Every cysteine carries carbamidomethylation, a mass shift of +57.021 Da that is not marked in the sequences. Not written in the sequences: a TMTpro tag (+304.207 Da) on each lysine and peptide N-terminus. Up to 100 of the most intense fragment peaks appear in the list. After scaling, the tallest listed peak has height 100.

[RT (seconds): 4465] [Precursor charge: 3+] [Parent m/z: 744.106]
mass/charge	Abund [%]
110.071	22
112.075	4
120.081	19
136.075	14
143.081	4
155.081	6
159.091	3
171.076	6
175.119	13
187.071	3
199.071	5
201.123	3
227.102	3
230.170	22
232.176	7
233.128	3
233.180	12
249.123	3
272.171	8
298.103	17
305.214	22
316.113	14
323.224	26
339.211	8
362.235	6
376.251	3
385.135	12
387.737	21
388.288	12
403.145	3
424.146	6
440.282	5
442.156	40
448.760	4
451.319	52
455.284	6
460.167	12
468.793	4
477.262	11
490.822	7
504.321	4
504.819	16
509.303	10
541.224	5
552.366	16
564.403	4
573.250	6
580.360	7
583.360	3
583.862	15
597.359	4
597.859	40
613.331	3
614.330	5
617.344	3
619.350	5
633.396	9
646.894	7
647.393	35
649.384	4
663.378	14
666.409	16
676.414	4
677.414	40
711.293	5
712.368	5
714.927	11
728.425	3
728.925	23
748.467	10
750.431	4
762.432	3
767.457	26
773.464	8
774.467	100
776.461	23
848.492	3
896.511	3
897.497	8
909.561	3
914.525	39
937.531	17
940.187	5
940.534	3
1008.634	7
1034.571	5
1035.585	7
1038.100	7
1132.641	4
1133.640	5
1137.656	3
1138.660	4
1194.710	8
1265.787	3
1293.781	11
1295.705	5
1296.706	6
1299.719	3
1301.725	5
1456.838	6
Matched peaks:
451.32,y1 +K
580.36,y2 +E
677.41,y3 +P
339.21,y3++
774.47,y4 +P
387.74,y4++
937.53,y5 +Y
362.24,b1 +G
477.26,b2 +D
909.56,b3 +K
455.28,b3++
1008.63,b4 +V
504.82,b4++
1194.71,b5 +W
597.86,b5++
1293.78,b6 +V
647.39,b6++
1456.84,b7 +Y
728.93,b7++
1265.79,a6
136.08,imm Y
159.09,imm W
305.21,intact tag
Best match: GDKVWVYPPEK
Match confidence: 0.99
Calculated monoisotopic mass: 2229.2979 Da
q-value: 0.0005
Protein: Hemopexin (HPX, P02790)
Organism: Homo sapiens
Measured neutral mass: 2229.296 Da

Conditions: Sample source (organism): Homo sapiens. Enzyme: trypsin. Instrument: Orbitrap Exploris 480 (fragmentation by HCD).